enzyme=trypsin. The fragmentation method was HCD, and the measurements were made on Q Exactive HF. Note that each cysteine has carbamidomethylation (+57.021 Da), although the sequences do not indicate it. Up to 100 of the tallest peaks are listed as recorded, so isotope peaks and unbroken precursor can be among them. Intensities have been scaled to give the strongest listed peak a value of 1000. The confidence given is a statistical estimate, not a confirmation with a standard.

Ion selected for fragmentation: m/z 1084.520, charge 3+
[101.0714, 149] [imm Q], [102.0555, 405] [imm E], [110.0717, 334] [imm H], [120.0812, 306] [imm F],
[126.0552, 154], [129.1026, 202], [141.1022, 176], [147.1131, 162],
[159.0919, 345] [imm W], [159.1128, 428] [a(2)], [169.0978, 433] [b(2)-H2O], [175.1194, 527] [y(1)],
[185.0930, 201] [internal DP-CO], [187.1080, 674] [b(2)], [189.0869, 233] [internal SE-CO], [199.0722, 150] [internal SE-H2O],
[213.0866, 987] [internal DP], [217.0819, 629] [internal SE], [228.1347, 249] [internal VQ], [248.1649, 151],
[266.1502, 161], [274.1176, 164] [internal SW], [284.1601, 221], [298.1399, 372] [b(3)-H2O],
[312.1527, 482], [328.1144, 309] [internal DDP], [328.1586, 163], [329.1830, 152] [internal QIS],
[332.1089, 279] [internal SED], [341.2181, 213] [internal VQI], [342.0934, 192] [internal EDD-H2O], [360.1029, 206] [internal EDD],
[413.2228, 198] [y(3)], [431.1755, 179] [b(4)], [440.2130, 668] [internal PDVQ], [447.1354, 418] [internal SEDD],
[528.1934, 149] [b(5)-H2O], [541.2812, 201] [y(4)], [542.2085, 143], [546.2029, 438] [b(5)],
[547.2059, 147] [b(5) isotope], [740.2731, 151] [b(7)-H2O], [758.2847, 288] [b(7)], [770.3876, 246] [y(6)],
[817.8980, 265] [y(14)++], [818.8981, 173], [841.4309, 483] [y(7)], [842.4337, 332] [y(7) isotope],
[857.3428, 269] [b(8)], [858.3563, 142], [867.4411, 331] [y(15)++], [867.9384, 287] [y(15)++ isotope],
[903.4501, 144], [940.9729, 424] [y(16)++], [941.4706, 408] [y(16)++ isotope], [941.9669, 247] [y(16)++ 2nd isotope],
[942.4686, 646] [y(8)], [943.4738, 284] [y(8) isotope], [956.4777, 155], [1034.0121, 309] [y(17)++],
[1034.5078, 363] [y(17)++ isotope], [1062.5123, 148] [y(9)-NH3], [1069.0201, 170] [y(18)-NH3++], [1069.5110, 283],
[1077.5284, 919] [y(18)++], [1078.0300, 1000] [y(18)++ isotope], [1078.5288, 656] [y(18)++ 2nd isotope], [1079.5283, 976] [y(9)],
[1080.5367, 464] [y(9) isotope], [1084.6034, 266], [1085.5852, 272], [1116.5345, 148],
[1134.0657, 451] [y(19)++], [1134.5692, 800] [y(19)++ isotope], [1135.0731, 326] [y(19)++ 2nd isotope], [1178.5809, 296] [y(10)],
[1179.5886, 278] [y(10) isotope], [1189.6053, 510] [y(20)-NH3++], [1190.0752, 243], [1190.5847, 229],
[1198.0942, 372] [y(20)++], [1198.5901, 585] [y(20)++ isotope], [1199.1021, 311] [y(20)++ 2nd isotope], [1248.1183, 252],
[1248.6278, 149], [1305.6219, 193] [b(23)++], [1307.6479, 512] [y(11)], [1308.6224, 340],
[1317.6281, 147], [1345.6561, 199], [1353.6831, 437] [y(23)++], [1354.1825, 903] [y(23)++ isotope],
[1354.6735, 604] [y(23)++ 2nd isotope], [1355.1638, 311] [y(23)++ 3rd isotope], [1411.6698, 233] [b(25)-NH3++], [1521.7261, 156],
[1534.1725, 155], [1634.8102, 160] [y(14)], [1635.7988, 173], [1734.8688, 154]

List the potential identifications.
VSEDDPDVQISWFVNNVEVHTAQTQTHR (very strong)

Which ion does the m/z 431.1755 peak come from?
Identity of m/z 431.1755: b(4) - the first 4 residues (VSED), charge 1+.